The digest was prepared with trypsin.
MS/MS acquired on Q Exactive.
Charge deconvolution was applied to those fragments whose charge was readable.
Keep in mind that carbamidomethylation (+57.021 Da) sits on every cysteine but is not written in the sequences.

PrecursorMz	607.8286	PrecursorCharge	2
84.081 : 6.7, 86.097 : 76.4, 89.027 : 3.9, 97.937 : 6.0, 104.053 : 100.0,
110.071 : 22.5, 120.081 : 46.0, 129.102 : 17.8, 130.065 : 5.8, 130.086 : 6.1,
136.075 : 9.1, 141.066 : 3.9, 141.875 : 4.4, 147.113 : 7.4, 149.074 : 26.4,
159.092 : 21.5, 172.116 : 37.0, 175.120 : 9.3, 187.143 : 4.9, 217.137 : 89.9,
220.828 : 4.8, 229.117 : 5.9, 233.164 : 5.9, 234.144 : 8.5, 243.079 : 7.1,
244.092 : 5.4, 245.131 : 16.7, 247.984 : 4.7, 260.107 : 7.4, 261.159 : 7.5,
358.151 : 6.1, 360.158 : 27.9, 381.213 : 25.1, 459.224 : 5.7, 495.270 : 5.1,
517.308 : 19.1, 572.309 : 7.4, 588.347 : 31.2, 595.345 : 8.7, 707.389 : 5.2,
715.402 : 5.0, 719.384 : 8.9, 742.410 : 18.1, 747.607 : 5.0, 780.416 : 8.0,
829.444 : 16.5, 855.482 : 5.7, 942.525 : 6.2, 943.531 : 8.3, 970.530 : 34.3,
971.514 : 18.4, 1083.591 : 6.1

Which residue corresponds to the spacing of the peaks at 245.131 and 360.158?
The gap is 115.027, which matches aspartate (D), residue mass 115.027.

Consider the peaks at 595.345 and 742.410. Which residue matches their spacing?
Measured gap 147.065 versus residue mass 147.068: a match to phenylalanine (F).

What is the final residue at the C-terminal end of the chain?
Lysine, K.

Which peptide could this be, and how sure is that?
MLDLFTIFSK [confident]

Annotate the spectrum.
K-17 immonium (84.08), L/I immonium (86.10), M immonium (104.05), F immonium (120.08), y1-18 (129.10), y1-17 (130.09), y1 (147.11), a2 (217.14), internal LD (229.12), internal LF-28 (233.16), y2 (234.14), b2 (245.13), internal LF (261.16), b3 (360.16), y3 (381.21), y5 (595.35), y6 (742.41), y8 (970.53), y9 (1083.59)